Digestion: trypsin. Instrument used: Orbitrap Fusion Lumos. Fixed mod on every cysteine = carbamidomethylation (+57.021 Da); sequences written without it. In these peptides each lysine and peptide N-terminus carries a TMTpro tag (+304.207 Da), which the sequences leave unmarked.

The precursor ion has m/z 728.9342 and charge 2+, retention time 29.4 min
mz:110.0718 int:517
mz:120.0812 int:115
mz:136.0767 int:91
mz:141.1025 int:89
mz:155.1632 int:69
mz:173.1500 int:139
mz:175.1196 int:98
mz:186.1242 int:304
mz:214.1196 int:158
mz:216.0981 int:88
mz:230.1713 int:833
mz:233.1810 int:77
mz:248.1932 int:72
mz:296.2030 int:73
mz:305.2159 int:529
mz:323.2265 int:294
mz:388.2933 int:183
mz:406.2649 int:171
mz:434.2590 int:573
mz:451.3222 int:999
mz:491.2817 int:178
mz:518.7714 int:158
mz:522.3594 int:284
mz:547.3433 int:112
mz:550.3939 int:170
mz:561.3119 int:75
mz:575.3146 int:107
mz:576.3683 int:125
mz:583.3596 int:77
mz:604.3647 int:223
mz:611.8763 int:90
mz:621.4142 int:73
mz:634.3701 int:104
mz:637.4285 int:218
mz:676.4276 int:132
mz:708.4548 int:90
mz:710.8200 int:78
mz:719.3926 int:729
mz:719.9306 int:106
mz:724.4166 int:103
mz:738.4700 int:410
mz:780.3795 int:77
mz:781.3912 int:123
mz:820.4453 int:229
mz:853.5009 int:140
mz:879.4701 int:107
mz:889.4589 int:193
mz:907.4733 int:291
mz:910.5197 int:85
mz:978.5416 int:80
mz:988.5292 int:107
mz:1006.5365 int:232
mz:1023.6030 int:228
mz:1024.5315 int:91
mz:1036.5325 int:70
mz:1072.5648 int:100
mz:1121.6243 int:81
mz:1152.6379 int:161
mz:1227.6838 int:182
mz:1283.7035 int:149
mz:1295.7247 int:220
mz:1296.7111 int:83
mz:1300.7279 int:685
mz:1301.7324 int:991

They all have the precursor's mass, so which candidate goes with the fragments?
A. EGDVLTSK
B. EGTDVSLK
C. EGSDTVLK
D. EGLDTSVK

It's D: EGLDTSVK. The matched b and y ions number 5 for A, 5 for B, 5 for C and 13 for D.

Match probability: 99%
Ions assigned:
- 305.2159: intact tag
- 406.2649: a1
- 434.2590: b1
- 451.3222: y1
- 491.2817: b2
- 550.3939: y2
- 576.3683: a3
- 604.3647: b3
- 637.4285: y3
- 719.3926: b4
- 719.9306: precursor-H2O^2
- 738.4700: y4
- 820.4453: b5
- 853.5009: y5
- 889.4589: b6-H2O
- 907.4733: b6
- 978.5416: a7
- 988.5292: b7-H2O
- 1006.5365: b7
- 1023.6030: y7